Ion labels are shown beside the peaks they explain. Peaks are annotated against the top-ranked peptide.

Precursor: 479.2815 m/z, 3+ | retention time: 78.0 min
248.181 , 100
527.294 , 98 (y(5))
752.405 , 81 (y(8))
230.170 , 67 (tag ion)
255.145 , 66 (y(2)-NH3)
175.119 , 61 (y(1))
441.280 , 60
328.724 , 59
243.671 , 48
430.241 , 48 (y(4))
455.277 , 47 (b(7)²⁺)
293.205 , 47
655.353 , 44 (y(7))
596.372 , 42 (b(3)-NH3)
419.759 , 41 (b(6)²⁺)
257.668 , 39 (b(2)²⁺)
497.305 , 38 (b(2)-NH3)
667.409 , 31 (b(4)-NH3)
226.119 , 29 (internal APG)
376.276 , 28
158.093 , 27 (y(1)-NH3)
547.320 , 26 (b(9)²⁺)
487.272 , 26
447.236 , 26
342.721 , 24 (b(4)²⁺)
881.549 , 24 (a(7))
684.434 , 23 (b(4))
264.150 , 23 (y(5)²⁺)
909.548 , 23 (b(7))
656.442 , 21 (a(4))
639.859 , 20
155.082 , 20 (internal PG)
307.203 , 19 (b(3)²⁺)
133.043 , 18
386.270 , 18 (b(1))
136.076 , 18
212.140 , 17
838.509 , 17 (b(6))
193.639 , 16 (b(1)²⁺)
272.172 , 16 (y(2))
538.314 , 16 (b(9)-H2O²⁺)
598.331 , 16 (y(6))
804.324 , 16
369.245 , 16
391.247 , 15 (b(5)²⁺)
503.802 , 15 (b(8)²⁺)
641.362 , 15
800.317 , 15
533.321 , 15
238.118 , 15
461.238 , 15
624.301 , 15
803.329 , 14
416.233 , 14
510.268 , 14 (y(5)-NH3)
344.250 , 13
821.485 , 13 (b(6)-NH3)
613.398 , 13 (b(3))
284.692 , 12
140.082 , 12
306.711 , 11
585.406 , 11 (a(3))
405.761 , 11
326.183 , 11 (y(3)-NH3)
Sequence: [TMT6plex]-RQVAPGAPSAPR
ID confidence: 99%
Intensity explained: 63%
Bonds covered: 11 of 11
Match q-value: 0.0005
Measured neutral mass: 1434.823 Da
Order not fixed by the main ion series: none

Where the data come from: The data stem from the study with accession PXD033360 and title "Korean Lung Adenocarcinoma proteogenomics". Sample origin: Homo sapiens. The sample: material: lung tissue; clinical group: never-smoker lung adenocarcinoma without EGFR or ALK alteration; extract: tryptic peptides, high-pH reversed-phase fraction, global proteome; fraction: 7. Enzymatic digestion was performed using trypsin. Precursors were fragmented using HCD; instrument: Q Exactive.